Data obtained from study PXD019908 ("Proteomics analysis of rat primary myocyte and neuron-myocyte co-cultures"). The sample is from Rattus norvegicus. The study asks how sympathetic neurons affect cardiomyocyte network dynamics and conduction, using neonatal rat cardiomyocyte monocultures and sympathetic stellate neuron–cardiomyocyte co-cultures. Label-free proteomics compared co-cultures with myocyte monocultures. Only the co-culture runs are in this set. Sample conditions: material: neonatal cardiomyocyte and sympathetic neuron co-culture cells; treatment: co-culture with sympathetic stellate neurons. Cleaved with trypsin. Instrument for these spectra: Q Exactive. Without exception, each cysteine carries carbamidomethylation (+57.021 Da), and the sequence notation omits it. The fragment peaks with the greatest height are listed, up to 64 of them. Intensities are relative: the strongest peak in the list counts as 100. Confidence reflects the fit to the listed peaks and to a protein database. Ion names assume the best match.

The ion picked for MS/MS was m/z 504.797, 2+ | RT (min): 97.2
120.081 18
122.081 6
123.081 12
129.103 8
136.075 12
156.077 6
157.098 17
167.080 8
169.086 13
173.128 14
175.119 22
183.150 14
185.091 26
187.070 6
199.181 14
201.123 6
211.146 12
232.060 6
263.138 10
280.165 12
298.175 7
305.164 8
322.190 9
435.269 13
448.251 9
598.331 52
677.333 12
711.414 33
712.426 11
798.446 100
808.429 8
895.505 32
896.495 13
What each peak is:
175.12  y1
322.19  y2
435.27  y3
598.33  y4
711.41  y5
798.45  y6
895.51  y7
448.25  y7^2
211.15  b2
298.18  b3
305.16  y2-NH3
280.17  b3-H2O
183.15  a2
157.10  PS-CO internal
167.08  PS-H2O internal
173.13  SI-CO internal
185.09  PS internal
201.12  SI internal
120.08  immonium F
136.08  immonium Y
Shortlist:
* LPSIYLFR | 99%
Modified residues: none
Elemental formula: C50H77N11O11
Monoisotopic mass: 1007.5804 Da
Protein's organism: Rattus norvegicus
Stretches of unproven order: none